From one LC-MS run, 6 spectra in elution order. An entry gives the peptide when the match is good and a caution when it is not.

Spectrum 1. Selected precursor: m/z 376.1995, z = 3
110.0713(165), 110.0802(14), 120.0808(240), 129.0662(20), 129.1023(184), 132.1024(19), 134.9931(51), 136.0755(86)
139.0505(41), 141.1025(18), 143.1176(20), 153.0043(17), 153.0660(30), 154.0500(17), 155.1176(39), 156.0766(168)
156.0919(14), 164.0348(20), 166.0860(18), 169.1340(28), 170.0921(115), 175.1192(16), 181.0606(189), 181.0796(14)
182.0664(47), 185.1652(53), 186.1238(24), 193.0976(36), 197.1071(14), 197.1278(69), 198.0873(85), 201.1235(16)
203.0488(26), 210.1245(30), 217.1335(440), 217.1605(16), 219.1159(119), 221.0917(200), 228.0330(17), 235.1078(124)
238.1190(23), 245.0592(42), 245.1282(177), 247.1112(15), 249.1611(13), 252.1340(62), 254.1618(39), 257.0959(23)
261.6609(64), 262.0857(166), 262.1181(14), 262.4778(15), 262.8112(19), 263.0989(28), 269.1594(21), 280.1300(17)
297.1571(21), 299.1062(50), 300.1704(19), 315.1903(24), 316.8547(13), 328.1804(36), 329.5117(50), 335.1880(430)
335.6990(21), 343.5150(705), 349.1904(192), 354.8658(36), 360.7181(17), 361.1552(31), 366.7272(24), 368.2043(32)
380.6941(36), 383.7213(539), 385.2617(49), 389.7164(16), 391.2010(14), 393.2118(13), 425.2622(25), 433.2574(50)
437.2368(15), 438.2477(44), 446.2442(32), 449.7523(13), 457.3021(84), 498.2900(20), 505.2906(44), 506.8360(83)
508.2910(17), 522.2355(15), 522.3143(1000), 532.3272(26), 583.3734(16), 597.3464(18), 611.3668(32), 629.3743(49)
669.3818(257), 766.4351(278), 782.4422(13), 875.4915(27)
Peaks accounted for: 156.0766 y1 +H | 269.1594 y2 +L | 425.2622 y3 +R | 522.3143 y4 +P | 261.6609 y4^2+ | 669.3818 y5 +F | 766.4351 y6 +P | 383.7213 y6^2+ | 433.2574 y7^2+ +V | 262.0857 b2 +NM[Oxidation] | 361.1552 b3 +V | 505.2906 y4-17 | 198.0873 b2-64 | 245.0592 b2-17 | 297.1571 b3-64 | 354.8658 prec-64^3+ | 611.3668 internal PFPRL | 110.0713 imm. H | 120.0808 imm. F
Candidate: NM[Oxidation]VPFPRLH, 99%

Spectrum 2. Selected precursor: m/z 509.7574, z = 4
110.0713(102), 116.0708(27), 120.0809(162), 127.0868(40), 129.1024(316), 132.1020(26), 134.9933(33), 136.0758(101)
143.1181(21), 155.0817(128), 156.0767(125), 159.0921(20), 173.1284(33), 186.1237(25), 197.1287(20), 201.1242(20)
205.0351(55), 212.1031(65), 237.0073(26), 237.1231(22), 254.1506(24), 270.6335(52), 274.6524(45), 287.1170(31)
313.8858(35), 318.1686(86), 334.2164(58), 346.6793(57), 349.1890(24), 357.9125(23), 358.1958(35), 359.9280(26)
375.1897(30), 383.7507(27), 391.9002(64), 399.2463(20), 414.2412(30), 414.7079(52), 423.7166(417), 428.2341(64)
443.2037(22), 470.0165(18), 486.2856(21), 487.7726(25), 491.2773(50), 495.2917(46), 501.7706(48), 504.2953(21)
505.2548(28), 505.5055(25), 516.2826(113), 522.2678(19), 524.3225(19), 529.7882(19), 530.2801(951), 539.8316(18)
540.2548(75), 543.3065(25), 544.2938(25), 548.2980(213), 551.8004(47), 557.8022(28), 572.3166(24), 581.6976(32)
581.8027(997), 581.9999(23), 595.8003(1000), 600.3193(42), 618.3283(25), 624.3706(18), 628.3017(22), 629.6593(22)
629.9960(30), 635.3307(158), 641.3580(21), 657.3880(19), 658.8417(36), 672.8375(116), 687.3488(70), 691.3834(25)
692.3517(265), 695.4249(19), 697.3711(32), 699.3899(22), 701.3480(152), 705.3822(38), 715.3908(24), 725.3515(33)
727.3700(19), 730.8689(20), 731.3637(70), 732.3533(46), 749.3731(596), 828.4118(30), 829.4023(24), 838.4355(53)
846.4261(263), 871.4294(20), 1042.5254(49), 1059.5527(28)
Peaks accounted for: 491.2773 y4 | 548.2980 y5 +G | 274.6524 y5^2+ | 635.3307 y6 +S | 318.1686 y6^2+ | 692.3517 y7 +G | 346.6793 y7^2+ | 749.3731 y8 +G | 375.1897 y8^2+ | 846.4261 y9 +P | 423.7166 y9^2+ | 428.2341 b7^2+ | 501.7706 b8^2+ +F | 1059.5527 b9 +G | 530.2801 b9^2+ | 595.8003 b10^2+ +M | 672.8375 b12^2+ +PG | 701.3480 b13^2+ +G | 629.6593 b18^3+ | 731.3637 y8-18 | 732.3533 y8-17 | 828.4118 y9-18 | 829.4023 y9-17 | 414.7079 y9-18^2+ | 725.3515 b6-17 | 838.4355 b7-17 | 1042.5254 b9-17 | 871.4294 b17-17^2+ | 505.2548 prec-18^4+ | 505.5055 prec-17^4+ | 127.0868 internal PG-28 | 155.0817 internal PG | 212.1031 internal PGG | 399.2463 internal GGRK | 120.0809 imm. F | 629.9960 b18^3+ isotope
Candidate: [Acetyl]-MQRRGALFGMPGGSGGRKM, 99%

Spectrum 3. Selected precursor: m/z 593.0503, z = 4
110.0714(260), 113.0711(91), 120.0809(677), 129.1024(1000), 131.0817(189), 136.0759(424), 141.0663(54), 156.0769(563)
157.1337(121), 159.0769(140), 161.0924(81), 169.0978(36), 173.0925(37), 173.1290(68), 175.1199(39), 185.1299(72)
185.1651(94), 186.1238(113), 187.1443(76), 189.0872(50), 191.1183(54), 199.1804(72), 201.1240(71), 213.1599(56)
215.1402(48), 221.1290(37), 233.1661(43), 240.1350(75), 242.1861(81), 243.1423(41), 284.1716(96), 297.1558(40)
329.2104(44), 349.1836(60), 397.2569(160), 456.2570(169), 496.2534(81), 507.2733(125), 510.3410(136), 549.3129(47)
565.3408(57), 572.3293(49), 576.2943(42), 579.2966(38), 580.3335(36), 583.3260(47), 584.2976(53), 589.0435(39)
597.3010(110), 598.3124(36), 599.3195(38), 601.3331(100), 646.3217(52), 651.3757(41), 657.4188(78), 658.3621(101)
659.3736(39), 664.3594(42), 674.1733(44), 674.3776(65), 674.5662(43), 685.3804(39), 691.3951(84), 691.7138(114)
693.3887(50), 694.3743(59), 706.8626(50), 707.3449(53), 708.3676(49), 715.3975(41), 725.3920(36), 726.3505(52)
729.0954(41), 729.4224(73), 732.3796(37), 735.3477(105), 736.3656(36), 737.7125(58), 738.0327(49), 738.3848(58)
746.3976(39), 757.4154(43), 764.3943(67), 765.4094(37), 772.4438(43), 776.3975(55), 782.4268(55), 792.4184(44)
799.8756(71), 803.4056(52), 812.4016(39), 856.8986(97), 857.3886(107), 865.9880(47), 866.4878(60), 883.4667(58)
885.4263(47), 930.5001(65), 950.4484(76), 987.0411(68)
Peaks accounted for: 156.0769 y1 +H | 284.1716 y2 +K | 397.2569 y3 +L | 510.3410 y4 +I | 657.4188 y5 +F | 329.2104 y5^2+ | 646.3217 y10^2+ | 803.4056 y13^2+ +GEK | 737.7125 y19^3+ | 159.0769 b2 +GT | 601.3331 b7 | 764.3943 b8 +Y | 950.4484 b10 +GE | 735.3477 b14^2+ | 799.8756 b15^2+ +E | 856.8986 b16^2+ +N | 883.4667 y7-17 | 141.0663 b2-18 | 583.3260 b7-18 | 584.2976 b7-17 | 746.3976 b8-18 | 726.3505 b14-18^2+ | 131.0817 a2 | 173.1290 internal SI-28 | 186.1238 internal GK | 201.1240 internal SI | 242.1861 internal LK | 110.0714 imm. H | 120.0809 imm. F | 136.0759 imm. Y
Candidate: GTGGKSIYGEKFEDENFILKH, 99%

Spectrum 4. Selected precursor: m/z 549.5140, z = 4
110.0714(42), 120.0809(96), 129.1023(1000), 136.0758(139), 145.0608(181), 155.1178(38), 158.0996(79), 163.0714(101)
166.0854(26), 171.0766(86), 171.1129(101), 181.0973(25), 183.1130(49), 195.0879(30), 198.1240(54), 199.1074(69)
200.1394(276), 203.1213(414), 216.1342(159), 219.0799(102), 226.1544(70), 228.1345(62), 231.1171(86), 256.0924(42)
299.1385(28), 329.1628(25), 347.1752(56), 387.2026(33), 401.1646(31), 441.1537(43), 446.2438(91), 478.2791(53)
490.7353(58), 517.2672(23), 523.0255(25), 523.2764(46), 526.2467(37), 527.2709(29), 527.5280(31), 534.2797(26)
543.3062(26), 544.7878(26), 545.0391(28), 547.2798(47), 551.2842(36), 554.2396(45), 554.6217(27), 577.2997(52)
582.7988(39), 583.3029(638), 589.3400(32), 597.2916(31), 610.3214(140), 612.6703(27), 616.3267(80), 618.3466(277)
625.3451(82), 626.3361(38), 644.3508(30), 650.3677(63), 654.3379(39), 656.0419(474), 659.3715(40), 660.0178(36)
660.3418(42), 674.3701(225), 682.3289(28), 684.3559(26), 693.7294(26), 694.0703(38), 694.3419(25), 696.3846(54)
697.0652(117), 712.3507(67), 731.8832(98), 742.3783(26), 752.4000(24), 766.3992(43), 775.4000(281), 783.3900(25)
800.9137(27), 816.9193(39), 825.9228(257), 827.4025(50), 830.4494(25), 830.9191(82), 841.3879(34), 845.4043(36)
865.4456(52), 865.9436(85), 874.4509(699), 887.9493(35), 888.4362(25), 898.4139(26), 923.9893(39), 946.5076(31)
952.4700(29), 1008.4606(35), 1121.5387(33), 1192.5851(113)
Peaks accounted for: 163.0714 y2 +GS | 441.1537 b4 | 554.2396 b5 +L | 682.3289 b6 +K | 845.4043 b7 +Y | 1008.4606 b8 +Y | 1121.5387 b9 +L | 1192.5851 b10 +A | 887.9493 b15^2+ | 952.4700 b16^2+ +E | 145.0608 y2-18 | 827.4025 b7-18 | 219.0799 a2 | 526.2467 a5 | 654.3379 a6 | 110.0714 imm. H | 136.0758 imm. Y
Candidate: DMGHLKYYLAPKIEDEEGS, 90%
Another precursor seems to contribute: SKMVPTSDKGRFYAFGRVF (4+), giving 166.0854 y1 | 216.1342 b2 | 347.1752 b3 | 446.2438 b4 | 478.2791 y4 | 625.3451 y5 | 696.3846 y6

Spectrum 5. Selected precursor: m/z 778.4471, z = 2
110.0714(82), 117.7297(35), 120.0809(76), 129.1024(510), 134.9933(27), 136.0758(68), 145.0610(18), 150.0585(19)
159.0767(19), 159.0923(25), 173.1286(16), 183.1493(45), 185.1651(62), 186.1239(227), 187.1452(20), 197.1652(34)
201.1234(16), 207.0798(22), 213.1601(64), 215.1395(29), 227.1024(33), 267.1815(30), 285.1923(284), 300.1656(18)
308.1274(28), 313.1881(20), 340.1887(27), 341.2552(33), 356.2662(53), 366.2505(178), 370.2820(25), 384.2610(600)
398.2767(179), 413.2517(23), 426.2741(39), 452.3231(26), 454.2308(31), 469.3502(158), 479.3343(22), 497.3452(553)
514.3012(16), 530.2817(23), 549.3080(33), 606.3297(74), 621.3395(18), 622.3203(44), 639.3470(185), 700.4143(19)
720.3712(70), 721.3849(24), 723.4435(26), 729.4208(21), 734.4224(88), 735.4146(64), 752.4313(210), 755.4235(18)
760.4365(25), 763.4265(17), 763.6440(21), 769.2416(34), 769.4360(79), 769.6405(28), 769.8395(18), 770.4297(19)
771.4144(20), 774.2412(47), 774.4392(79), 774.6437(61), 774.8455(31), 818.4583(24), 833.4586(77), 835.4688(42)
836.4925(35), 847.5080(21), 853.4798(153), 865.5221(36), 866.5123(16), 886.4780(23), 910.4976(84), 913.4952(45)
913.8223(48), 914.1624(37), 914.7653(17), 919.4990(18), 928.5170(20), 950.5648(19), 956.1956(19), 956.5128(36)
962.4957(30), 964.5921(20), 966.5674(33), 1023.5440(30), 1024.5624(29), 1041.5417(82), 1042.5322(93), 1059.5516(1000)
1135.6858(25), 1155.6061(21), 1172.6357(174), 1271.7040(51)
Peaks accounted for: 150.0585 y1 +M | 207.0798 y2 +G | 308.1274 y3 +T | 549.3080 y5 +KL | 606.3297 y6 +G | 720.3712 y7 +N | 833.4586 y8 +L | 962.4957 y9 +E | 1059.5516 y10 +P | 530.2817 y10^2+ | 1172.6357 y11 +I | 1271.7040 y12 +V | 285.1923 b3 +VGK | 384.2610 b4 +V | 497.3452 b5 +I | 723.4435 b7 +PE | 950.5648 b9 +LN | 1135.6858 b11 +GK | 1041.5417 y10-18 | 1042.5322 y10-17 | 1155.6061 y11-17 | 267.1815 b3-18 | 366.2505 b4-18 | 479.3343 b5-18 | 129.1024 a2 | 356.2662 a4 | 469.3502 a5 | 769.4360 prec-18^2+ | 159.0767 internal TG | 185.1651 internal VI-28 | 186.1239 internal GK | 187.1452 internal LT-28 | 213.1601 internal VI | 215.1395 internal LT | 227.1024 internal PE | 300.1656 internal NGK | 340.1887 internal IPE | 341.2552 internal KVI | 398.2767 internal GKVI | 413.2517 internal LNGK | 454.2308 internal PELN | 639.3470 internal PELNGK
Candidate: VGKVIPELNGKLTGM, 50%; else VGKVLPELNGKLTGM, 50%
These differ only by I and L, which have the same mass.

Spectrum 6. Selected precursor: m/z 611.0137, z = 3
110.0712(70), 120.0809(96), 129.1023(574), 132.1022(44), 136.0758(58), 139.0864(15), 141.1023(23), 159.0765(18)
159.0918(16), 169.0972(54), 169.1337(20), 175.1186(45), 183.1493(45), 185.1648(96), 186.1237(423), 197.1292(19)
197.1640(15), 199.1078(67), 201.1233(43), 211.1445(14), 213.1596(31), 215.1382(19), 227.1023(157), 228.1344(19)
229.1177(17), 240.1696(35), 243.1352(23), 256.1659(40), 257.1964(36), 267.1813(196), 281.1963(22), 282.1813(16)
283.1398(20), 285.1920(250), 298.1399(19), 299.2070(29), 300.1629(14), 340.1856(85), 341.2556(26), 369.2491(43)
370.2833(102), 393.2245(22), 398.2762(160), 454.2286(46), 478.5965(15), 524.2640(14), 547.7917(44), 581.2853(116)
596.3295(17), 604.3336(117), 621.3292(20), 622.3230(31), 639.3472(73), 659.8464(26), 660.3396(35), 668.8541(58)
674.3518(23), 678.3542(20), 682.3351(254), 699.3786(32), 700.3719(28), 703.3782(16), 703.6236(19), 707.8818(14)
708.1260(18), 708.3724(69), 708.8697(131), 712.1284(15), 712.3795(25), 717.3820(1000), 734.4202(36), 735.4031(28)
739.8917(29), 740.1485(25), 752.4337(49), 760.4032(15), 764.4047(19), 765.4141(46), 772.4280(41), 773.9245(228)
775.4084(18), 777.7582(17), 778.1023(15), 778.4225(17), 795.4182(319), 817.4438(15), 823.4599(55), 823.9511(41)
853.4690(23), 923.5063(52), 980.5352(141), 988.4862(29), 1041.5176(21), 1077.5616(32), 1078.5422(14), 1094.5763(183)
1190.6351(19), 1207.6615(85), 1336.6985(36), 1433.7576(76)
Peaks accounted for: 175.1186 y1 +R | 393.2245 y3 +AF | 524.2640 y4 +M | 581.2853 y5 +G | 682.3351 y6 +T | 795.4182 y7 +L | 923.5063 y8 +K | 980.5352 y9 +G | 1094.5763 y10 +N | 547.7917 y10^2+ | 1207.6615 y11 +L | 604.3336 y11^2+ | 1336.6985 y12 +E | 668.8541 y12^2+ | 1433.7576 y13 +P | 717.3820 y13^2+ | 773.9245 y14^2+ +I | 823.4599 y15^2+ +V | 186.1237 b2 +GK | 285.1920 b3 +V | 398.2762 b4 +I | 1190.6351 y11-17 | 659.8464 y12-18^2+ | 660.3396 y12-17^2+ | 708.3724 y13-18^2+ | 708.8697 y13-17^2+ | 765.4141 y14-17^2+ | 169.0972 b2-17 | 267.1813 b3-18 | 257.1964 a3 | 370.2833 a4 | 159.0765 internal TG | 183.1493 internal IP-28 | 185.1648 internal VI-28 | 197.1292 internal LT-18 | 199.1078 internal PE-28 | 211.1445 internal IP | 213.1596 internal VI | 215.1382 internal LT | 227.1023 internal PE | 228.1344 internal LN | 243.1352 internal EL | 299.2070 internal GKL | 340.1856 internal IPE | 341.2556 internal KVI | 454.2286 internal PELN | 639.3472 internal PELNGK | 120.0809 imm. F
Candidate: GKVIPELNGKLTGMAFR, 50%; else GKVLPELNGKLTGMAFR, 50%
These differ only by I and L, which have the same mass.

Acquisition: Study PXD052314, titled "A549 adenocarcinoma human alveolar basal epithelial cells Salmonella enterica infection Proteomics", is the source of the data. The study's record names Escherichia coli and Homo sapiens. Sample details: strain: A549; material: cells. Digestion: none; peptides measured without protease treatment. Mass spectrometer Orbitrap Exploris 480, fragmentation HCD.